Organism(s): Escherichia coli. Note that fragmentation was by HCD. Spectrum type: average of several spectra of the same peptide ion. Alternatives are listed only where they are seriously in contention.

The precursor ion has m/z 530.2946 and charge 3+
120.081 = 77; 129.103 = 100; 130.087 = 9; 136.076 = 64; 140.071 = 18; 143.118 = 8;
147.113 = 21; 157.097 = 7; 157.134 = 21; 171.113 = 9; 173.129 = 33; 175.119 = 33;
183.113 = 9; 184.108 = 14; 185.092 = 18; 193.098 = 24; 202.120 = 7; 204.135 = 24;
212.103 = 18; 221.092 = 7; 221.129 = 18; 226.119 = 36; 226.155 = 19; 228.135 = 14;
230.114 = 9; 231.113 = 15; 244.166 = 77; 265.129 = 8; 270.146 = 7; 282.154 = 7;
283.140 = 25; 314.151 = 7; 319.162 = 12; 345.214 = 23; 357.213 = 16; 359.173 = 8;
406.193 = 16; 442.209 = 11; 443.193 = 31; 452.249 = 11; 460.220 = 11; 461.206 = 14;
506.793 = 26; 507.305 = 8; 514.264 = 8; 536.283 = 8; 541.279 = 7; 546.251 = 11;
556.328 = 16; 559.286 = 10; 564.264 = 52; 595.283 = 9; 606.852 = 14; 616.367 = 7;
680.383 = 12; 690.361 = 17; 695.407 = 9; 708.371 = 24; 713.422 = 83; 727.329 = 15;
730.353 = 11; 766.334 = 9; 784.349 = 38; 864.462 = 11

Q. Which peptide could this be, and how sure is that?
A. QTFTVGNKPTAVTPK (0.99)

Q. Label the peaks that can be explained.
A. y1-18 at 129.103 | y7 at 713.422 | y2 at 244.166 | F immonium at 120.081 | y10^2 at 506.793 | y3 at 345.214 | y1 at 147.113 | y2-18 at 226.155 | b2-18 at 212.103 | y7^2 at 357.213 | y11^2 at 556.328 | b4-17 at 461.206 | y12^2 at 606.852 | y13^2 at 680.383 | b4-18 at 460.220 | b7-18 at 730.353 | b5-18 at 559.286 | y7-18 at 695.407 | b2 at 230.114 | y1-17 at 130.087 | b3-18 at 359.173 | a2 at 202.120 | y6 at 616.367 | int. PTA at 270.146

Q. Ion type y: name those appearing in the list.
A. y1, y2, y3, y6, y7, y10, y11, y12 and y13.

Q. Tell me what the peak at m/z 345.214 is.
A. That peak, m/z 345.214, is y3: the last 3 residues (TPK), charge 1+.

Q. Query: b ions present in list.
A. b2.